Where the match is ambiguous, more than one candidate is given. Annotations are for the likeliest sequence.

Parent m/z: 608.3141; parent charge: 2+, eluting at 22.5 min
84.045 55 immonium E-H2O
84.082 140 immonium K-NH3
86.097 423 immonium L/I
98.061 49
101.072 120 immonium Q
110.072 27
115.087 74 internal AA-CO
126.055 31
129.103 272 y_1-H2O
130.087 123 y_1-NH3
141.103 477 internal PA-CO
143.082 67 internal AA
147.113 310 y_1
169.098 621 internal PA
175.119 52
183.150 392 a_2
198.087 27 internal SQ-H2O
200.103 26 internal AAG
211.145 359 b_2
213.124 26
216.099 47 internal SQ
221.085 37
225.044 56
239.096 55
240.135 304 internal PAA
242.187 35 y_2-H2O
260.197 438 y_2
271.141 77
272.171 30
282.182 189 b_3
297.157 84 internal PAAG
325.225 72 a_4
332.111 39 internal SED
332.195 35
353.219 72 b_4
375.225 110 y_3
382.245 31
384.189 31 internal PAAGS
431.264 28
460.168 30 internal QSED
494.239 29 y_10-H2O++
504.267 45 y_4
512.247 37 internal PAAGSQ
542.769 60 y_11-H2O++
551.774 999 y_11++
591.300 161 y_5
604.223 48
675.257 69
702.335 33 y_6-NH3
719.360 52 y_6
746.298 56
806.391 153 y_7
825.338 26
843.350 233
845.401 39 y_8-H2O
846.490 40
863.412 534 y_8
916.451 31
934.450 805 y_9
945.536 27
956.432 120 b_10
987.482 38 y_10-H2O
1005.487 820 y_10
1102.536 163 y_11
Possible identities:
1. LPAAGSQSEDLK - 99%
Precursor error: -0.5 ppm | Share of listed intensity explained: 89% | Cleavages seen: 11 of 11 | Species: Gibberella zeae | Observed mass: 1214.614 Da

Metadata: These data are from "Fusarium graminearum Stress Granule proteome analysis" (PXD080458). Biological source: Fusarium graminearum. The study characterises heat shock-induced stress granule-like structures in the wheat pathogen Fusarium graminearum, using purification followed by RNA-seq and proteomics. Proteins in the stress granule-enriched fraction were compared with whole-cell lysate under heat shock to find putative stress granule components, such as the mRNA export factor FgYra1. Sample details: extract: stress granule-enriched fraction. The proteins were cleaved with trypsin. For these measurements the instrument was Q Exactive.